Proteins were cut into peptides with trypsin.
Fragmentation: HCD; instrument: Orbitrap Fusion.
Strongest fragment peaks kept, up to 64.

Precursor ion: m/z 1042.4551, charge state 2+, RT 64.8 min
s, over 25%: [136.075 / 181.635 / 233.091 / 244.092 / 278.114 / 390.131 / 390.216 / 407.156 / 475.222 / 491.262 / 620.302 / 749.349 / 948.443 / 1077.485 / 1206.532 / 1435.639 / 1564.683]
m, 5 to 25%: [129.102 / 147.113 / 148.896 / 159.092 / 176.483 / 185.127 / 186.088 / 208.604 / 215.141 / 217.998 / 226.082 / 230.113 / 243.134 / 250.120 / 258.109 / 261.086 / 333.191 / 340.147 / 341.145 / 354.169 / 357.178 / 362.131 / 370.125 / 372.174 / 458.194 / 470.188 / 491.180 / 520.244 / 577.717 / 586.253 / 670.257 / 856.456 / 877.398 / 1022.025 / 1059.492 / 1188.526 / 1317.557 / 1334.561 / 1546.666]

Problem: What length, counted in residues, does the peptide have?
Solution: Residues: 17.

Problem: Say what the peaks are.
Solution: 129.102 (y1-H2O), 136.075 (imm Y), 147.113 (y1), 159.092 (imm W), 215.141 (internal EL-CO), 226.082 (internal NE-H2O), 230.113 (internal TQ), 243.134 (internal EL), 244.092 (internal NE), 250.120 (a2), 258.109 (internal QE), 261.086 (b2-NH3), 278.114 (b2), 333.191 (y2), 354.169 (internal ELE-H2O), 357.178 (internal NEL), 372.174 (internal ELE), 390.131 (b3-NH3), 390.216 (y3), 407.156 (b3), 491.262 (y4), 520.244 (b4), 620.302 (y5), 749.349 (y6), 877.398 (y7), 948.443 (y8), 1059.492 (y9-H2O), 1077.485 (y9), 1188.526 (y10-H2O), 1206.532 (y10), 1317.557 (b11-H2O), 1435.639 (y12), 1546.666 (y13-H2O), 1564.683 (y13)

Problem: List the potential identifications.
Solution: YNELETQEEAQEETGWK
Match probability: 0.99
Other possibilities: nothing close

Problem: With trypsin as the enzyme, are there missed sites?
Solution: No, none.

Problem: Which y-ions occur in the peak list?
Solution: y1, y2, y3, y4, y5, y6, y7, y8, y9, y10, y12 and y13.

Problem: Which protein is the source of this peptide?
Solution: Transmembrane 9 superfamily member 8 (TMN8, F4KIB2), residues 318 to 334; number of other genes with the same peptide: 3.